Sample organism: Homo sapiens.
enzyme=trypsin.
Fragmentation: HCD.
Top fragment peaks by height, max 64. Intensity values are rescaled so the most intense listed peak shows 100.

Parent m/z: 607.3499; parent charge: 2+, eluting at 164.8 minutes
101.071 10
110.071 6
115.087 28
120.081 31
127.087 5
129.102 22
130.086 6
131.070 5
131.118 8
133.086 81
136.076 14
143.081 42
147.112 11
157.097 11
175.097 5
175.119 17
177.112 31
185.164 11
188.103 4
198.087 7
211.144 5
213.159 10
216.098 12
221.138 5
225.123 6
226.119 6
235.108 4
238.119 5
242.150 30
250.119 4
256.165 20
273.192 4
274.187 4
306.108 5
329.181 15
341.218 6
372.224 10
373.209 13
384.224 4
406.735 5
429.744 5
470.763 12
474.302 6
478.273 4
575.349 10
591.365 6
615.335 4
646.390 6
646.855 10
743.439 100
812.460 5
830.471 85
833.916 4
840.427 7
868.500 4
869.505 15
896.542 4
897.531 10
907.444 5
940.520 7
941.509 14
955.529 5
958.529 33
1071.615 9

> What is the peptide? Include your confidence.
(carb)-VLQSPATTVVR (0.99)

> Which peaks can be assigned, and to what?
{"101.071": "imm. Q", "115.087": "a1", "143.081": "b1", "175.119": "y1", "188.103": "int(QS-CO)", "198.087": "int(QS-H2O)", "216.098": "int(QS)", "242.150": "int(LQ)", "256.165": "b2", "274.187": "y2", "329.181": "int(LQS)", "372.224": "y7^2+", "373.209": "int(ATTV)", "384.224": "b3", "406.735": "y8-H2O^2+", "470.763": "y9-H2O^2+", "474.302": "y4", "575.349": "y5", "646.390": "y6", "743.439": "y7", "812.460": "y8-H2O", "830.471": "y8", "941.509": "y9-NH3", "958.529": "y9", "1071.615": "y10"}

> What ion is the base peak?
m/z 743.439, ion y7, the last 7 residues (PATTVVR), charge 1+.

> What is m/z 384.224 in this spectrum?
m/z 384.224 = b3; the first 3 residues (VLQ), charge 1+.

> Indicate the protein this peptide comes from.
Polyribonucleotide nucleotidyltransferase 1, mitochondrial (PNPT1, Q8TCS8), residues 751 to 761.

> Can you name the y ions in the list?
y1, y2, y4, y5, y6, y7, y8, y9 and y10.